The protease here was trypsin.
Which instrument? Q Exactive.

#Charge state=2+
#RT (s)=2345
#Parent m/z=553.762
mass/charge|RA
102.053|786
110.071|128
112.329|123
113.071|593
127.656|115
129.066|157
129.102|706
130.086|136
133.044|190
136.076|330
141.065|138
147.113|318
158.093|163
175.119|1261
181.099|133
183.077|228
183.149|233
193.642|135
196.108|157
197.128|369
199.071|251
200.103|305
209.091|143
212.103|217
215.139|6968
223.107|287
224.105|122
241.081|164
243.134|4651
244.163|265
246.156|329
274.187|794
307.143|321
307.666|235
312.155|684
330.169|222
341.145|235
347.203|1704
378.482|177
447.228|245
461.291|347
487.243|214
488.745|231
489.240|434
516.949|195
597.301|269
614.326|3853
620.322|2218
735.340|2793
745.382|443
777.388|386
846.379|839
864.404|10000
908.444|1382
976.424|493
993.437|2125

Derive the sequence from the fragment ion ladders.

Precursor m/z 553.762 at 2+ works out to 1105.509 Da neutral mass.

y series, read from the C-terminus, beginning at water plus a proton (19.018):
y1 175.119: +156.101 = R
y2 246.156: +71.037 = A
y3 347.203: +101.047 = T
y5 620.322: +273.119 = a gap, perhaps C(+57.02) + L/I, or S + W
y6 735.340: +115.018 = D
y8 993.437: +258.097 = tentatively E + E
What is left from the last y ion to MH+: 113.08 = L/I

So far the sequence reads L[258.097]D[273.119]TAR, with masses in place of the unread parts. Leu and Ile weigh the same, so both are written L.

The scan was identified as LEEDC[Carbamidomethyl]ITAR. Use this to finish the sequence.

EE weighs 258.085, for the gap of 258.097.
C[Carbamidomethyl]I weighs 273.115, for the gap of 273.119.
The whole peptide comes to 1105.507 Da, against 1105.509 measured.

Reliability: 0.99
Peak assignments:
- 175.119: y1
- 246.156: y2
- 347.203: y3
- 620.322: y5
- 735.340: y6
- 864.404: y7
- 993.437: y8
- 243.134: b2
- 158.093: y1-NH3
- 846.379: y7-H2O
- 215.139: a2
- 133.044: immonium C(cam)